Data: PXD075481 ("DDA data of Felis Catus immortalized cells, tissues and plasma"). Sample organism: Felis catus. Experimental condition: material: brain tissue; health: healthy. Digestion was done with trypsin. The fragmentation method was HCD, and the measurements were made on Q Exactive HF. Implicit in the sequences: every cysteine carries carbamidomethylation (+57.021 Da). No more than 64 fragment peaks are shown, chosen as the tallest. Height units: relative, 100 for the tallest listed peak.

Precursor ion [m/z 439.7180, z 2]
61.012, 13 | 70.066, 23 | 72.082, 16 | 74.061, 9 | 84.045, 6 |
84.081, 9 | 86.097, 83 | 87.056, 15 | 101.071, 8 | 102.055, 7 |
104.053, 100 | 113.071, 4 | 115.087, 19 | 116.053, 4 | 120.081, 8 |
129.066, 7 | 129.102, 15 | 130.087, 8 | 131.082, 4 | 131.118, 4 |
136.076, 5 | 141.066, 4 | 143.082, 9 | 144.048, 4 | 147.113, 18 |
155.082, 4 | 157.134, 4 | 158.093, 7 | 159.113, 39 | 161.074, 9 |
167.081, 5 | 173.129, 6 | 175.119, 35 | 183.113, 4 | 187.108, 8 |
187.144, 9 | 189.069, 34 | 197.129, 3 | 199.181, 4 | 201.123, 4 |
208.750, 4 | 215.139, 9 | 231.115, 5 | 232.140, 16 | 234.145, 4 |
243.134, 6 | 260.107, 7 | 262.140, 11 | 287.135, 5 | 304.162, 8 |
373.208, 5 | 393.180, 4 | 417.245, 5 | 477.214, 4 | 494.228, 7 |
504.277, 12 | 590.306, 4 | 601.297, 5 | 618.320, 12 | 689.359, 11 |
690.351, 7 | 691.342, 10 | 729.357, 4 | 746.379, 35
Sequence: MGANSLER at M+1 [90%] / AALETMDK [5%]
Another sequence also explains some of the peaks.
Calculated mass: 876.4124 Da | Matched intensity: 57% | Bonds covered: 7 of 7 | Measured neutral mass: 877.421 Da (M+1 peak) | Residues the ladder does not order: none
Fragment assignments under the best match:
61.012, 13 ? | 70.066, 23 ? | 72.082, 16 ? | 74.061, 9 ? | 84.045, 6 imm E-H2O |
84.081, 9 ? | 86.097, 83 imm L/I | 87.056, 15 imm N | 101.071, 8 int GA-CO | 102.055, 7 imm E |
104.053, 100 imm M | 113.071, 4 ? | 115.087, 19 ? | 116.053, 4 ? | 120.081, 8 ? |
129.066, 7 int GA | 129.102, 15 ? | 130.087, 8 ? | 131.082, 4 ? | 131.118, 4 ? |
136.076, 5 ? | 141.066, 4 ? | 143.082, 9 ? | 144.048, 4 ? | 147.113, 18 ? |
155.082, 4 ? | 157.134, 4 ? | 158.093, 7 y1-NH3 | 159.113, 39 ? | 161.074, 9 a2 |
167.081, 5 ? | 173.129, 6 int SL-CO | 175.119, 35 y1 | 183.113, 4 int SL-H2O | 187.108, 8 ? |
187.144, 9 ? | 189.069, 34 b2 | 197.129, 3 ? | 199.181, 4 ? | 201.123, 4 int SL |
208.750, 4 ? | 215.139, 9 int LE-CO | 231.115, 5 ? | 232.140, 16 ? | 234.145, 4 ? |
243.134, 6 int LE | 260.107, 7 b3 | 262.140, 11 ? | 287.135, 5 y2-NH3 | 304.162, 8 y2 |
373.208, 5 ? | 393.180, 4 ? | 417.245, 5 y3 | 477.214, 4 ? | 494.228, 7 ? |
504.277, 12 y4 | 590.306, 4 ? | 601.297, 5 y5-NH3 | 618.320, 12 y5 | 689.359, 11 y6 |
690.351, 7 ? | 691.342, 10 ? | 729.357, 4 y7-NH3 | 746.379, 35 y7